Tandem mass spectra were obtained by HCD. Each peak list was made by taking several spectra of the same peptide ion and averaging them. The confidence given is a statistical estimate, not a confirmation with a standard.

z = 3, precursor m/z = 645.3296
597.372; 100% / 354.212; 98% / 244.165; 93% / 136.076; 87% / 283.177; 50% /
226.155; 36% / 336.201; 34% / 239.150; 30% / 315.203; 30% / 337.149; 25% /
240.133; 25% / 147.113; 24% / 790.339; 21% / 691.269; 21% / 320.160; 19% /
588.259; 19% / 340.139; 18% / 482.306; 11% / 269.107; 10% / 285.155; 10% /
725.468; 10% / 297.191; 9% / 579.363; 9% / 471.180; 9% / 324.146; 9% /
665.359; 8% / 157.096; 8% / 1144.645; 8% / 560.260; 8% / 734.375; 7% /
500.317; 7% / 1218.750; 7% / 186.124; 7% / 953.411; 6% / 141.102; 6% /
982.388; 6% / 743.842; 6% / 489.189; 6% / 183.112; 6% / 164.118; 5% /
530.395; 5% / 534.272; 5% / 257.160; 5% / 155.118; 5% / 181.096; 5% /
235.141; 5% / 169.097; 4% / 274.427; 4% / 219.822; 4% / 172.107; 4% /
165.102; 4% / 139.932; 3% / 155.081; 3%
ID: VGYMHW(+15.99)YQQKPGKAPK
Reliability: 55%
Other possibilities: VGYM(+15.99)HWYQQKPGKAPK, 40%
The site of the modification is ambiguous.
Peak annotations under the best match:
| m/z | ion |
|---|---|
| 597.372 | y6 |
| 354.212 | QKP internal |
| 244.165 | y2 |
| 136.076 | imm. Y |
| 283.177 | KPG internal |
| 226.155 | y2-18 |
| 315.203 | y3 |
| 147.113 | y1 |
| 790.339 | b6 |
| 320.160 | b3 |
| 588.259 | b5 |
| 340.139 | HW(+15.99) internal |
| 269.107 | MH internal |
| 725.468 | y7 |
| 297.191 | y3-18 |
| 471.180 | MHW(+15.99) internal |
| 157.096 | b2 |
| 1144.645 | y10 |
| 560.260 | a5 |
| 500.317 | y5 |
| 186.124 | GK internal |
| 141.102 | AP-28 internal |
| 489.189 | GYMH internal |
| 257.160 | QK internal |
| 169.097 | AP internal |
| 155.081 | PG internal |